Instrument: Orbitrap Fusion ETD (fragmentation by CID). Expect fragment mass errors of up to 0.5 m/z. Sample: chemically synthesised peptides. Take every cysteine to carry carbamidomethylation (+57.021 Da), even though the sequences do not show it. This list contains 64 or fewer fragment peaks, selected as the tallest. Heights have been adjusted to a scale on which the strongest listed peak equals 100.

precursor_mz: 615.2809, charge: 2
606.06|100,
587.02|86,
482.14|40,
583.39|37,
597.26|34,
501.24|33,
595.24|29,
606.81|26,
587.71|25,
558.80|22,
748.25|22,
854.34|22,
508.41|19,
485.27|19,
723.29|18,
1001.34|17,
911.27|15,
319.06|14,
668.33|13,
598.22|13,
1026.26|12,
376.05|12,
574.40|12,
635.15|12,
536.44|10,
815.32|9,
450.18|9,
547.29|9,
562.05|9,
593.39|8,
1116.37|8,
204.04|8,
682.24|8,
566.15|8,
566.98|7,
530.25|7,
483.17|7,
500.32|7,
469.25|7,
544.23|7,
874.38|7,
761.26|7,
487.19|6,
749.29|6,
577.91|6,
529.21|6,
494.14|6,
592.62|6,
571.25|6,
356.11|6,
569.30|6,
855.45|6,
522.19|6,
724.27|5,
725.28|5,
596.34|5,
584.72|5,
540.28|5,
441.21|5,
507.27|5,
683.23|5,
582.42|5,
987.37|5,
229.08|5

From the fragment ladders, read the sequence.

For precursor m/z 615.2809 and charge 2+: neutral mass 1228.547 Da.

From the C-terminus, the y series, with water plus one proton (19.018) as its origin:
y2 204.04: +185.02 = possibly A + N, or G + K/Q (order not shown)
y3 319.06: +115.02 = D
y4 482.14: +163.08 = Y
y5 595.24: +113.10 = L/I
y6 723.29: +128.05 = K/Q
y7 854.34: +131.05 = M
y8 1001.34: +147.00 = possibly F, or M(+15.99)
y9 1116.37: +115.03 = D
Difference between MH+ and the last y ion: 113.18 = L/I

b series, N-terminal residue first, counted from a proton (1.007):
b2 229.08: +228.07 = possibly D + L/I, or E + V, or M + P, or N + N (order not shown)
b3 376.05: +146.97 = possibly F, or M(+15.99)
b5 635.15: +259.10 = possibly C(+57.02) + V, or K/Q + M (order not shown)
b6 748.25: +113.10 = L/I
b7 911.27: +163.02 = Y
b8 1026.26: +114.99 = D
MH+ - H2O - last b ion: 185.28 = possibly A + N, or G + K/Q (order not shown)

Together the steps give LD[gap 146.97]M(K/Q)LYD[gap 185.02], with each open stretch written as its mass. Leu and Ile weigh the same, so both are written L.

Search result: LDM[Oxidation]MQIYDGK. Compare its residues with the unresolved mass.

Gap 146.97 -> M[Oxidation] (147.035)
Gap 185.02 -> GK (185.116)
The whole peptide comes to 1228.547 Da, against 1228.547 measured.

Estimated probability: 98%
Assigned peaks:
204.04  y2
229.08  b2
319.06  y3
376.05  b3
482.14  y4
483.17  y4+i
501.24  y8^2
558.80  y9^2
595.24  y5
596.34  y5+i
606.06  parent-H2O^2
635.15  b5
723.29  y6
724.27  y6+i
748.25  b6
749.29  b6+i
854.34  y7
855.45  y7+i
911.27  b7
1001.34  y8
1026.26  b8
1116.37  y9